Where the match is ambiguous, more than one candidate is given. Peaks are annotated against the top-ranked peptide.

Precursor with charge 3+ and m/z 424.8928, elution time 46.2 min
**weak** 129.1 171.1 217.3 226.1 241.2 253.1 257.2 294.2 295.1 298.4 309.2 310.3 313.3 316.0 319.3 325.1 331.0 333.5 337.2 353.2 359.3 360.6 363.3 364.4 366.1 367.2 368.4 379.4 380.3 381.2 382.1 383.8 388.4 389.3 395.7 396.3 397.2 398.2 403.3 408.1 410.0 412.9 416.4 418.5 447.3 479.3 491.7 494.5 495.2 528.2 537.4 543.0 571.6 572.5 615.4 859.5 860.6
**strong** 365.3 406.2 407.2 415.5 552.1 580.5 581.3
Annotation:
365.3,y3 +AFK
528.2,y4 +Y
615.4,y5 +S
859.5,y7 +PF
552.1,y9²⁺ +DK
580.5,y10²⁺ +G
171.1,b2 +LG
396.3,b4-H2O
366.1,y3 iso1
860.6,y7 iso1
Assignment: LGDKPFSYAFK
Conf.: 99%
Mods: none; Precursor error: +1.2 ppm; Explained intensity: 42%; Protein's organism: Butyrivibrio fibrisolvens; Precursor neutral mass: 1271.657 Da

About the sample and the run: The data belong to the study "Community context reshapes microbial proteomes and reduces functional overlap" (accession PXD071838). Proteolysis: trypsin. The peptide ions were fragmented by CID. The fragment scans are low resolution (about ±0.5 m/z).